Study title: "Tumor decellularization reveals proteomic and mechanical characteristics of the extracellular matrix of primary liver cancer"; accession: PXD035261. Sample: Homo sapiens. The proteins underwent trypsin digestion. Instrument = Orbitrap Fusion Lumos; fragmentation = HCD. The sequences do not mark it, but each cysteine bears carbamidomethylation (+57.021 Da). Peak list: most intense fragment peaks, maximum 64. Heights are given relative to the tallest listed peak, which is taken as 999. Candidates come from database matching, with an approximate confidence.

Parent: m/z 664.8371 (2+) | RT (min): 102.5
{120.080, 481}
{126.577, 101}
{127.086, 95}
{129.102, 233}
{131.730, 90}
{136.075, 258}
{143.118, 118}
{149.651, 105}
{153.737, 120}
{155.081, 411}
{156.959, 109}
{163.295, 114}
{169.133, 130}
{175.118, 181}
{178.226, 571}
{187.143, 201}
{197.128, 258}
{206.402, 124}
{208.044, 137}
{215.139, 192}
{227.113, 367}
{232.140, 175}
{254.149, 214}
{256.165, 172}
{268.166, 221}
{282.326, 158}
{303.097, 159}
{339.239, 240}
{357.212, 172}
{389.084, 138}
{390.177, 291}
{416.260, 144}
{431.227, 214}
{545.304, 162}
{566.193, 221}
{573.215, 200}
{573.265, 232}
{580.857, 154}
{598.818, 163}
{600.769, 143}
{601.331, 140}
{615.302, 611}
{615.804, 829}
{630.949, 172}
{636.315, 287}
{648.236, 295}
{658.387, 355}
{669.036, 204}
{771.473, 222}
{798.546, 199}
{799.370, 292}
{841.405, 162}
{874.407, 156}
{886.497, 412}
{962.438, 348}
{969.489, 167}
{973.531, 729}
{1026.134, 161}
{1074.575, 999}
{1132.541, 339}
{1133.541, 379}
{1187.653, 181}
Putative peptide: VPGLYYFVYHA
How sure: secure
Runners-up: none found
Molecular formula: C68H89N13O15 | Monoisotopic mass: 1327.6601 Da | Mass error: -0.3 ppm | Cleavages seen: 8 of 10 | Protein match: Complement C1q subcomponent subunit C (C1QC, P02747) | Position in protein: 162-172 | Measured neutral mass: 1327.660 Da
Identified fragments:
120.080	immonium F
136.075	immonium Y
169.133	a2
197.128	b2
227.113	y2
254.149	b3
268.166	int PGL
390.177	y3
431.227	int PGLY
573.265	int YYFV
615.302	y10²⁺
615.804	y10²⁺ 13C
636.315	y5
799.370	y6
962.438	y7
1132.541	y9
1133.541	y9 13C